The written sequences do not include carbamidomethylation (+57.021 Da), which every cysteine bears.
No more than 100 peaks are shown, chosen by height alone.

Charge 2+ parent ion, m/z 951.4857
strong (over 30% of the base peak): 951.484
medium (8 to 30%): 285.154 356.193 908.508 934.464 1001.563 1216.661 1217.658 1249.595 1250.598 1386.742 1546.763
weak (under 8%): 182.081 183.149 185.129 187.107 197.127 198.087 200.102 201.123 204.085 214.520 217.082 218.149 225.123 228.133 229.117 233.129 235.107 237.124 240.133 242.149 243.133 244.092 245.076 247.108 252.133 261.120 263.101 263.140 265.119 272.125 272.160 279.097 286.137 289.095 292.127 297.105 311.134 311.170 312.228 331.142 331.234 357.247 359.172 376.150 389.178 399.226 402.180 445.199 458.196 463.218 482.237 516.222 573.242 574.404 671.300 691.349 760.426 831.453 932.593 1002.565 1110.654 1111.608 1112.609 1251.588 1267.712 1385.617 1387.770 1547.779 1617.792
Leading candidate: (carb)-QIACGISQGLADNTVIAK
Match confidence: highly likely, 90%
PTMs: carbamylation on the N-terminus
Chemical formula: C79H136N24O28S
Calculated monoisotopic mass: 1900.9677 Da
Backbone bonds with an ion: 10 of 17
Protein: Threonine--tRNA ligase 1, cytoplasmic (TARS1, P26639)
Order not fixed by the main ion series: Q1-I2, S7-Q8, G9-L10, D12-V15, A17-K18
Fragment matches: {"218.149": "y2+", "331.234": "y3+", "760.426": "y7+", "831.453": "y8+", "1001.563": "y10+", "1216.661": "y12+", "1386.742": "y14+", "1546.763": "y15+", "1617.792": "y16+", "285.154": "b2+", "356.193": "b3+", "516.222": "b4+", "573.242": "b5+", "201.123": "y2-NH3+", "1111.608": "y11-H2O+", "1112.609": "y11-NH3+", "951.484": "precursor++", "185.129": "internal IA", "242.149": "internal GLA", "289.095": "internal ACG", "331.142": "internal CGI", "402.180": "internal IACG", "1002.565": "y10+ M+1", "1217.658": "y12+ M+1", "1547.779": "y15+ M+1"}

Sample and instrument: Origin (species): Homo sapiens. Experimental condition: run type: fraction series; material: cell lysate tryptic digest; method: 2D SCX-RP UHPLC-MS/MS, long gradients; fraction: SCX flow-through. Peptides were fragmented with HCD.